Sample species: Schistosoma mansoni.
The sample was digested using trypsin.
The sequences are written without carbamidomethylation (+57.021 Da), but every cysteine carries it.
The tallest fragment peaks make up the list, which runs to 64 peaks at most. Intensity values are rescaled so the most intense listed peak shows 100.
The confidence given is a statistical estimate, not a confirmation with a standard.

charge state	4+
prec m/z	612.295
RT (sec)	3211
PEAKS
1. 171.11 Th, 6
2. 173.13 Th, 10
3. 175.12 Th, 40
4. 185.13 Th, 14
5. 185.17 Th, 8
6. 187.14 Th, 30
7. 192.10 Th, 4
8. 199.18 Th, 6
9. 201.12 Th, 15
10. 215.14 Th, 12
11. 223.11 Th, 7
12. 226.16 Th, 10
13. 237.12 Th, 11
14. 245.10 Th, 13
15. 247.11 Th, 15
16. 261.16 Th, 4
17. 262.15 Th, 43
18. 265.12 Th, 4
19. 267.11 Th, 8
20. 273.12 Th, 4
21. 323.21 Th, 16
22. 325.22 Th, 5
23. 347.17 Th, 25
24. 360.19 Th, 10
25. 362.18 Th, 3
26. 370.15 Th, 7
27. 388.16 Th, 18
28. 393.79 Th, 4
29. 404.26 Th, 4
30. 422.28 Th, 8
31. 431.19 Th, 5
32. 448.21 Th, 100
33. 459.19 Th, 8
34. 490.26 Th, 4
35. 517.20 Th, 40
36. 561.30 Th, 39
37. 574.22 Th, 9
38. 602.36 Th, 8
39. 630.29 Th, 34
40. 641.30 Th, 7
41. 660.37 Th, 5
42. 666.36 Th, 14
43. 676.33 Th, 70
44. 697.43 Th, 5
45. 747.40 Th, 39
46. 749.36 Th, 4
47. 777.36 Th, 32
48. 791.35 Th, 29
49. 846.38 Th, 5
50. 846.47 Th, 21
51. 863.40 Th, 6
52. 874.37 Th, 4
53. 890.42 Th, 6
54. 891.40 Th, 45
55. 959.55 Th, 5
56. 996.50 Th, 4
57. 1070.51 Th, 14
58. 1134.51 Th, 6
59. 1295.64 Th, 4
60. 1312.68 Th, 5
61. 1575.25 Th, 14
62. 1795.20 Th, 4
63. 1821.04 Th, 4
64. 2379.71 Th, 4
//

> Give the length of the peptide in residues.
Residue count: 21.

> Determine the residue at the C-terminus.
Arginine [R].

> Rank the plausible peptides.
1. SYHELFNPPKVPM(ox)VDDITGDR (90%)

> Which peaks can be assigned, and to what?
175.12 (y1); 187.14 (internal IT-CO); 215.14 (internal IT); 223.11 (a2); 226.16 (internal PK); 245.10 (internal PM(ox)); 261.16 (internal LF); 267.11 (internal HE); 273.12 (y2-NH3); 323.21 (internal PPK); 325.22 (internal PKV); 347.17 (y3); 370.15 (b3-H2O); 388.16 (b3); 422.28 (internal PPKV); 431.19 (y4-NH3); 448.21 (y4); 459.19 (internal PM(ox)VD); 517.20 (b4); 561.30 (y5); 574.22 (internal PM(ox)VDD); 630.29 (b5); 666.36 (internal PPKVPM(ox)); 676.33 (y6); 749.36 (a6); 777.36 (b6); 791.35 (y7); 863.40 (a7); 874.37 (b7-NH3); 890.42 (y8); 891.40 (b7); 1070.51 (b19-NH3++); 1134.51 (y10); 1295.64 (b11-NH3)

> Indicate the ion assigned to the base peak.
m/z 448.21: y4, the last 4 residues (TGDR), charge 1+.

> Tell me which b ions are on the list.
b3, b4, b5, b6 and b7.

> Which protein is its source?
Adenylate kinase 2 (Smp_061940, A0A3Q0KGQ7), residues 155 to 175.

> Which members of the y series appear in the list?
y1, y3, y4, y5, y6, y7, y8 and y10.